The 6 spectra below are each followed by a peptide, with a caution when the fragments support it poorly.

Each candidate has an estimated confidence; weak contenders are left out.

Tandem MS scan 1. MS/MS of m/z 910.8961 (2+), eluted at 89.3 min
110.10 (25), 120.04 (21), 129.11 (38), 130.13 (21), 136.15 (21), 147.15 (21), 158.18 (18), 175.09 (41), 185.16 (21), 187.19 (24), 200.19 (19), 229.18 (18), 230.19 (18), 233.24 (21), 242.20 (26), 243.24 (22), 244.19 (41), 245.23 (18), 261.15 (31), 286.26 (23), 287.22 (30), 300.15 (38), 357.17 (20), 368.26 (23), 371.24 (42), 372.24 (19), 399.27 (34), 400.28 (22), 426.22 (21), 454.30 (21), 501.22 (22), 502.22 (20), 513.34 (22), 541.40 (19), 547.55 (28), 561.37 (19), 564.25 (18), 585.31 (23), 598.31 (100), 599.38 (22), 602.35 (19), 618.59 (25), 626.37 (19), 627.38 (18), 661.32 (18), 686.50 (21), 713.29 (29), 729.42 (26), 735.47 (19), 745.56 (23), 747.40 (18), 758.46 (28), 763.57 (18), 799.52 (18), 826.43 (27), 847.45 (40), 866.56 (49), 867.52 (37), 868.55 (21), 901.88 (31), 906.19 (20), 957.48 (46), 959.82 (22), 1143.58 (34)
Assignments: 598.31 is y4, 957.48 is y7, 175.09 is y1, 1143.58 is y8, 901.88 is precursor-H2O(2+), 287.22 is b3, 713.29 is y5, 826.43 is y6, 501.22 is y3, 599.38 is y4+i, 136.15 is immonium Y, 661.32 is b6-NH3
Possible sequences:
- GNDLMM(+15.99)WMIDPYYR (weak, 60%)
- GNDLM(+15.99)MWMIDPYYR (very weak, 35%)
Same sequence; the site is what is uncertain.
Protein match: Putative DNA-directed RNA polymerase beta subunit 1 (SPN3US_0023, G5DEB6); Position in protein: 149-162

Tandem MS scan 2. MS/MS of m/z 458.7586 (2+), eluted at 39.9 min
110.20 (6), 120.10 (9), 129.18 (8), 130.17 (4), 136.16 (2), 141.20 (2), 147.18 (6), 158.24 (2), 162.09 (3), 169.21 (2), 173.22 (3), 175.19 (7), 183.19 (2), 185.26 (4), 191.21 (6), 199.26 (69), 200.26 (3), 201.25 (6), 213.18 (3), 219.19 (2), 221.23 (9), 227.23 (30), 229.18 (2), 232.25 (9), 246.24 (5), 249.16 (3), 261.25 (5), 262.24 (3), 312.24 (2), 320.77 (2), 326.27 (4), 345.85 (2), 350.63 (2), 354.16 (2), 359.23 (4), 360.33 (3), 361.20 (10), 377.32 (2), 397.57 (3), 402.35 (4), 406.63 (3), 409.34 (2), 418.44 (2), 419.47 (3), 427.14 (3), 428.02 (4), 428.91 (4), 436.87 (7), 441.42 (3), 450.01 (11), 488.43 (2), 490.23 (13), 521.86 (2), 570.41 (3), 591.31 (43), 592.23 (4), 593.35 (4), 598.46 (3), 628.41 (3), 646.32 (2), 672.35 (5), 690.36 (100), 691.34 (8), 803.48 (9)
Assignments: 690.36 is y6, 199.26 is a2, 591.31 is y5, 227.23 is b2, 490.23 is y4, 450.01 is precursor-H2O(2+), 361.20 is y3, 803.48 is y7, 232.25 is y2, 691.34 is y6+i, 175.19 is y1, 672.35 is y6-H2O, 592.23 is y5+i, 326.27 is b3, 409.34 is b4-H2O
Possible sequences:
- LIVTEEGR (very strong, 99%)
Modified residues: none; Molecular formula: C39H69N11O14; Theoretical neutral mass: 915.5025 Da; Share of listed intensity explained: 64%; Protein match: Putative DNA-directed RNA polymerase beta subunit 1 (SPN3US_0023, G5DEB6); Position in protein: 251-258; Residues the ladder does not order: none

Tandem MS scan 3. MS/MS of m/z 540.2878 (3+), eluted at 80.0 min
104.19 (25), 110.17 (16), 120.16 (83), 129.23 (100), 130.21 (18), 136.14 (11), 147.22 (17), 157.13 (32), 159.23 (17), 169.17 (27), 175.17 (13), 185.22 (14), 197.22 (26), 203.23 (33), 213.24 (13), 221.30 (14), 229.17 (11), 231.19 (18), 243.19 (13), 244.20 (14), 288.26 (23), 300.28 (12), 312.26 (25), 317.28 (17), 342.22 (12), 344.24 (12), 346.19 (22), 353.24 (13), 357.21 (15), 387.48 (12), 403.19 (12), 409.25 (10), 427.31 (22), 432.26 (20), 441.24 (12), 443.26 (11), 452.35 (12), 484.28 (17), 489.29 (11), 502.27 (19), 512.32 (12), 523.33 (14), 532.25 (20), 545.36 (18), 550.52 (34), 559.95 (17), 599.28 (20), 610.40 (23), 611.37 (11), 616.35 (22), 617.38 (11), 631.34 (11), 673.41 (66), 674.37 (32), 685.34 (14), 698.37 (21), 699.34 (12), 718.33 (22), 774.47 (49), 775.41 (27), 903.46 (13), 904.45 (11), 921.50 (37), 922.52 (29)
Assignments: 129.23 is a2 or y1-H2O, 120.16 is immonium F, 673.41 is y7, 774.47 is y8, 921.50 is y9, 550.52 is y11-H2O(2+), 674.37 is y7+i, 157.13 is b2, 775.41 is y8+i, 104.19 is immonium M, 616.35 is y6, 698.37 is b7, 432.26 is y4, 599.28 is b6, 502.27 is b5 or b10(2+), 545.36 is y5, 147.22 is y1, 484.28 is b5-H2O, 159.23 is y3(2+), 317.28 is y3, 699.34 is b7+i, 617.38 is y6+i, 229.17 is y2-NH3
Possible sequences:
- GVMVDPVFTGAIDAVK (very strong, 99%)
Modified residues: none; Molecular formula: C73H119N17O22S; Theoretical neutral mass: 1617.8436 Da; Share of listed intensity explained: 52%; Protein match: Putative DNA-directed RNA polymerase beta subunit 1 (SPN3US_0023, G5DEB6); Position in protein: 260-275; Residues the ladder does not order: G1-V2, M3-P6, A14-V15

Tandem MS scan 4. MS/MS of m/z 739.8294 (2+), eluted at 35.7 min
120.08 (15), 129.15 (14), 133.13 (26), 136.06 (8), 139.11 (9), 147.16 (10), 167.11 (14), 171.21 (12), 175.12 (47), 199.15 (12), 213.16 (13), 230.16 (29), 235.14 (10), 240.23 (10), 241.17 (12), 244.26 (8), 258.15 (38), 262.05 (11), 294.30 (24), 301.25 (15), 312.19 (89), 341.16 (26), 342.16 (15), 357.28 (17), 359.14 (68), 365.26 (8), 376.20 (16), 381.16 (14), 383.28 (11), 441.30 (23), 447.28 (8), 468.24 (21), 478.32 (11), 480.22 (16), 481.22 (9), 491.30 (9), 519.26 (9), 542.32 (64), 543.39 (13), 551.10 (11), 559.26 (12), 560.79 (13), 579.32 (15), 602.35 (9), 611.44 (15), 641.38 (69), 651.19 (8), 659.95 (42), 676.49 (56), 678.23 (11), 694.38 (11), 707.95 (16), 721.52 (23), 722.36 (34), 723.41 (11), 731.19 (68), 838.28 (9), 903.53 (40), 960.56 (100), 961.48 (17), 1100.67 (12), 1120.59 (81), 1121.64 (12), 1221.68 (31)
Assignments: 960.56 is y8, 312.19 is y2, 1120.59 is y9, 641.38 is y5, 731.19 is precursor-H2O(2+), 359.14 is b3, 542.32 is y4, 175.12 is y1, 659.95 is y11(2+), 903.53 is y7, 258.15 is b2, 1221.68 is y10, 230.16 is a2, 341.16 is b3-H2O, 133.13 is a1, 294.30 is y2-H2O, 441.30 is y3, 961.48 is y8+i, 611.44 is y10(2+), 543.39 is y4+i, 560.79 is y9(2+), 1121.64 is y9+i, 240.23 is b2-H2O, 491.30 is a4, 519.26 is b4, 838.28 is b7, 136.06 is immonium Y
Possible sequences:
- C(+57.02)PTC(+57.02)GYVVTEHR (very strong, 99%)
Modified residues: carbamidomethylation on C1 and carbamidomethylation on C4; Molecular formula: C61H95N19O20S2; Theoretical neutral mass: 1477.6442 Da; Share of listed intensity explained: 65%; Protein match: Putative DNA-directed RNA polymerase beta subunit 1 (SPN3US_0023, G5DEB6); Position in protein: 92-103; Residues the ladder does not order: Y6-V7

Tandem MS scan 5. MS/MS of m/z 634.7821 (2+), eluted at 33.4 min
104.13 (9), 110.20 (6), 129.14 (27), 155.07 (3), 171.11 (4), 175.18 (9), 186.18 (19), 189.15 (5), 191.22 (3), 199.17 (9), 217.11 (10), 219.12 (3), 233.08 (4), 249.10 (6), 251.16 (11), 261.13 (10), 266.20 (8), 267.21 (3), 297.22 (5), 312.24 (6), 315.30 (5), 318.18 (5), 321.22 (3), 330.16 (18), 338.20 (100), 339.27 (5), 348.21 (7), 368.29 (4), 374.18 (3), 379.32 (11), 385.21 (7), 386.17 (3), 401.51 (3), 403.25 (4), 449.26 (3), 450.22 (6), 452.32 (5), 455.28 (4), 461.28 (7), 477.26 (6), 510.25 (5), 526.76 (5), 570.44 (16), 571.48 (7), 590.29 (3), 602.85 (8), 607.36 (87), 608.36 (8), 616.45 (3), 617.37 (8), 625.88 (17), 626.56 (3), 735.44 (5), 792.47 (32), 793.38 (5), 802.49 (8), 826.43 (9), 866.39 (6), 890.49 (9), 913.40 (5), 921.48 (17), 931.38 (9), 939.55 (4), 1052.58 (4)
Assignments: 338.20 is y2, 607.36 is y5, 792.47 is y7, 330.16 is b3-H2O, 625.88 is precursor-H2O(2+), 921.48 is y8, 570.44 is y10(2+), 217.11 is b2, 931.38 is b9, 199.17 is b2-H2O, 104.13 is immonium M, 175.18 is y1, 608.36 is y5+i, 348.21 is b3, 461.28 is y8(2+), 477.26 is b4, 735.44 is y6, 793.38 is y7+i, 189.15 is a2, 913.40 is b9-H2O, 526.76 is y9(2+), 510.25 is y4, 1052.58 is y9, 368.29 is y6(2+), 321.22 is y2-NH3, 449.26 is a4, 590.29 is y5-NH3
Possible sequences:
- ESMEGKPGDYR (very strong, 99%)
Modified residues: none; Molecular formula: C52H81N15O20S; Theoretical neutral mass: 1267.5503 Da; Share of listed intensity explained: 62%; Protein match: Putative DNA-directed RNA polymerase beta subunit 1 (SPN3US_0023, G5DEB6); Position in protein: 313-323; Residues the ladder does not order: G8-D9

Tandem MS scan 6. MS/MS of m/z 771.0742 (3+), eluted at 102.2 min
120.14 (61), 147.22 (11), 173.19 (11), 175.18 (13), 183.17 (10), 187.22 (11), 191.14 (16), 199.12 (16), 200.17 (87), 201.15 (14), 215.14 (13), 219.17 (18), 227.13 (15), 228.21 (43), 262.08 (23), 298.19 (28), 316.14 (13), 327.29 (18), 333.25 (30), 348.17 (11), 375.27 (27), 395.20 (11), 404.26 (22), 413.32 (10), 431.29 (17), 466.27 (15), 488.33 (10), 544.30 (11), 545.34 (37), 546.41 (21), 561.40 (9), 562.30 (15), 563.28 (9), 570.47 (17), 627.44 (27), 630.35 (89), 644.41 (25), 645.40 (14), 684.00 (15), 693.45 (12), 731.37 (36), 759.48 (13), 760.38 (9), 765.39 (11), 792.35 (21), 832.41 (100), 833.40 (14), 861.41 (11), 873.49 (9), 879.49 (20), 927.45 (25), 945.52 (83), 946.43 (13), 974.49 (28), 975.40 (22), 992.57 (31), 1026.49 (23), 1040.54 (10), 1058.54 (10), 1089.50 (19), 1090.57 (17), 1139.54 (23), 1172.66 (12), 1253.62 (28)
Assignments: 832.41 is y7, 630.35 is y5, 200.17 is a2, 945.52 is y8, 120.14 is immonium F, 228.21 is b2, 731.37 is y6, 992.57 is b9, 333.25 is y2, 974.49 is b9-H2O, 1253.62 is b11, 627.44 is b11(2+), 1139.54 is b10, 404.26 is y3, 975.40 is b9-H2O+i, 792.35 is b7, 879.49 is b8, 327.29 is b3, 570.47 is b10(2+), 684.00 is b12(2+), 833.40 is y7+i, 946.43 is y8+i, 316.14 is y2-NH3 or y5(2+), 693.45 is b6, 1172.66 is y10, 861.41 is b8-H2O, 147.22 is y1, 765.39 is precursor-H2O(3+), 1058.54 is y9, 561.40 is b10-H2O(2+)
Possible sequences:
- NLVDNHVSIFNILTTPEAWK (very strong, 99%)
Modified residues: none; Molecular formula: C106H163N27O31; Theoretical neutral mass: 2310.2008 Da; Share of listed intensity explained: 63%; Protein match: Putative DNA-directed RNA polymerase beta subunit 1 (SPN3US_0023, G5DEB6); Position in protein: 189-208; Residues the ladder does not order: N1-L2, D4-H6, P16-E17

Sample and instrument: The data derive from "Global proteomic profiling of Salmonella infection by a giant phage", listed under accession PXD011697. Species sampled: Salmonella phage SPN3US. Recorded for this sample: material: cells; medium: M9CA medium with glucose. The digest was prepared with trypsin. The experiment used Orbitrap Fusion Lumos as its mass spectrometer. Low-resolution MS/MS; allow 0.5 m/z on fragment masses.